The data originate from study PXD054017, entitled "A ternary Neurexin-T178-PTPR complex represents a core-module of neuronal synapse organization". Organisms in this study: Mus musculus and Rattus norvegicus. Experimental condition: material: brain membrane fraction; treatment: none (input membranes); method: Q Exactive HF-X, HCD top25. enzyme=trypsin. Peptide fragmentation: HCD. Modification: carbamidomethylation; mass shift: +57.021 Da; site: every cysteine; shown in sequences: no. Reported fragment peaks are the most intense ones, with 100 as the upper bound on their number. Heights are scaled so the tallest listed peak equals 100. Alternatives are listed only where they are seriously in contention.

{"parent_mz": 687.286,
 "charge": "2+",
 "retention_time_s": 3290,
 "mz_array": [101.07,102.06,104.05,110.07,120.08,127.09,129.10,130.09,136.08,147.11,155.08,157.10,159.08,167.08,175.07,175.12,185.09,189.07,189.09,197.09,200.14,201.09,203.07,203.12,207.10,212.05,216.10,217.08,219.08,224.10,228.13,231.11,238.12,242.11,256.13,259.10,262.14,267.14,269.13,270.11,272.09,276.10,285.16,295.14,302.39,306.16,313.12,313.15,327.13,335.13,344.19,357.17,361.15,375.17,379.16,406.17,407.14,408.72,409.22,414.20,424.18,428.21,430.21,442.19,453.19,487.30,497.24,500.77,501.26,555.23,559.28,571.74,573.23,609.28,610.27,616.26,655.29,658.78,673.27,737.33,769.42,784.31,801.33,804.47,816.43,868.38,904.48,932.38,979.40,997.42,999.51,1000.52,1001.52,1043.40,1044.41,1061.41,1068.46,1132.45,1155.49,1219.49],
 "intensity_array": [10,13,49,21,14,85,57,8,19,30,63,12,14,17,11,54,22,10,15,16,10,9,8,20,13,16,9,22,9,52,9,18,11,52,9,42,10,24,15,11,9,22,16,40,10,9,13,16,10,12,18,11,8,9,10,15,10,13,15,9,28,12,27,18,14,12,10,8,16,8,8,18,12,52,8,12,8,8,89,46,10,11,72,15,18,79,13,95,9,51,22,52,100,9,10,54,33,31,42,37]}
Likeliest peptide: GPSAEMQGYM[Oxidation]MR
Match confidence: 80%
Alternatives: GPSAEMQGYMM[Oxidation]R - 20%
These differ only in where the modification sits.
Labelled peaks, taking the likeliest candidate:
- immonium Q, 101.07
- immonium E, 102.06
- immonium M, 104.05
- a2, 127.09
- immonium Y, 136.08
- b2, 155.08
- internal PS-CO, 157.10
- internal SA, 159.08
- internal PS-H2O, 167.08
- y1, 175.12
- internal PS, 185.09
- internal AE, 201.09
- b3-H2O, 224.10
- internal PSA-H2O, 238.12
- b3, 242.11
- internal PSA, 256.13
- a4, 285.16
- b4-H2O, 295.14
- y2, 306.16
- b4, 313.15
- a5, 414.20
- b5-H2O, 424.18
- b5, 442.19
- y3, 453.19
- b6-H2O, 555.23
- b6, 573.23
- y5-CH4SO, 609.28
- y5-CH4SO 13C, 610.27
- y4, 616.26
- prec-CH4SO 2+, 655.29
- y11 2+, 658.78
- y5, 673.27
- y6-CH4SO, 737.33
- y6-NH3, 784.31
- y6, 801.33
- y7-CH4SO, 868.38
- y7, 932.38
- y8-CH4SO, 997.42
- y8-H2O, 1043.40
- y8-H2O 13C, 1044.41
- y8, 1061.41
- y9-CH4SO, 1068.46
- y9, 1132.45
- y10-CH4SO, 1155.49
- y10, 1219.49